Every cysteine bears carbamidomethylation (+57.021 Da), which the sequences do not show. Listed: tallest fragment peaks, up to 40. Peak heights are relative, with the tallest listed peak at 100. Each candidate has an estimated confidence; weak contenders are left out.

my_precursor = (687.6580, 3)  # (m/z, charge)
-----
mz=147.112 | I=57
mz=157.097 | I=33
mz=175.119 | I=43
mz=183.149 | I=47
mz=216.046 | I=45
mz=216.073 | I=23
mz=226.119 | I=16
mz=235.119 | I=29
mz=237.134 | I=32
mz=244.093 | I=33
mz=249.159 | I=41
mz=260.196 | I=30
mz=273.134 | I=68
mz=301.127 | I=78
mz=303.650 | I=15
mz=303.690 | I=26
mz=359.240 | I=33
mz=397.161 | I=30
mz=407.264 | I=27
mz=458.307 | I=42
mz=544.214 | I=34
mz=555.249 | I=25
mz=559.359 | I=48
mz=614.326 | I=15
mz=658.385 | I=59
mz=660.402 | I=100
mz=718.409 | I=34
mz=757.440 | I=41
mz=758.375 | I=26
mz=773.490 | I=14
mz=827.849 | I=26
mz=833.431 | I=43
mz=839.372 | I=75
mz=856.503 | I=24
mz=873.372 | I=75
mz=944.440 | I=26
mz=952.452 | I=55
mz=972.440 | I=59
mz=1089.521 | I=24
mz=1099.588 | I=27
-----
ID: HYNEITDVHISDDDFLK
Posterior probability: 99%
Could also be: none found
Calculated monoisotopic mass: 2059.9487 Da; Error: +1.7 ppm; Matched intensity: 48%; Bond coverage: 9 of 16; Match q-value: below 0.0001; Protein's organism: Streptococcus mutans; Measured neutral mass: 2059.952 Da
Identified fragments: 147.112 -> y1; 237.134 -> int(VH); 244.093 -> int(NE); 260.196 -> y2; 273.134 -> a2; 301.127 -> b2; 397.161 -> b3-H2O; 407.264 -> y3; 544.214 -> b4; 555.249 -> b9²⁺; 827.849 -> b14²⁺; 839.372 -> y7; 873.372 -> b7; 944.440 -> a8; 952.452 -> y8; 972.440 -> b8; 1089.521 -> y9

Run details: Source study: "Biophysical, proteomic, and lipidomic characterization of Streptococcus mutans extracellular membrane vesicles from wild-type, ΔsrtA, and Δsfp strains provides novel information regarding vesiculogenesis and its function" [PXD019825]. Source species: Streptococcus mutans serotype C. Sample conditions: material: cytoplasmic membrane; medium: Terleckyj defined medium; genotype: wild type. Protease: trypsin. Spectrometer: Q Exactive HF.